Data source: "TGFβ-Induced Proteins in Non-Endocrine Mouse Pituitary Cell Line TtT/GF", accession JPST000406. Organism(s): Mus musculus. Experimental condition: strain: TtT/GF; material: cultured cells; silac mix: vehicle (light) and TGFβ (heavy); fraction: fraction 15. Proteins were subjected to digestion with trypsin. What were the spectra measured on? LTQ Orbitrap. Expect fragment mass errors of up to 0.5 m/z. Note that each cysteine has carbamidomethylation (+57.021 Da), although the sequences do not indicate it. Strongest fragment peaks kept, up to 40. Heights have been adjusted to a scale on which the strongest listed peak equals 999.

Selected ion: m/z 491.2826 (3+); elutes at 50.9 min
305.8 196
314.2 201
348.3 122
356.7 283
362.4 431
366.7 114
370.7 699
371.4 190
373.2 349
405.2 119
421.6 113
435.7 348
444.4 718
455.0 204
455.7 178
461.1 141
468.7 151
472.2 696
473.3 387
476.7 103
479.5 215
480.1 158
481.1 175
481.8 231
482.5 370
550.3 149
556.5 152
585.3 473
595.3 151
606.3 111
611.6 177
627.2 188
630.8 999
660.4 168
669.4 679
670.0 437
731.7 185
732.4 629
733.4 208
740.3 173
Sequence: K[Label:13C(6)]PEHELFLVYGK[Label:13C(6)] 99%
Precursor error: -0.9 ppm; Explained intensity: 48%; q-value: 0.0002; Protein match: Prolow-density lipoprotein receptor-related protein 1 (Lrp1, Q91ZX7); Location: 522-533; Taxon: Mus musculus; Precursor neutral mass: 1470.826 Da; Residues whose order the peaks leave open: P2-E3, H4-E5, Y10-K12
Peak labels:
- 444.4: b7(2+)
- 370.7: b6(2+)
- 472.2: y4
- 669.4: y11(2+)
- 732.4: y6
- 585.3: y5
- 373.2: y3
- 733.4: y6+i
- 314.2: b5(2+)
- 627.2: b5
- 740.3: b6
- 660.4: b11(2+) or y11-H2O(2+)
- 556.5: y9(2+)
- 550.3: b9(2+)
- 366.7: y6(2+)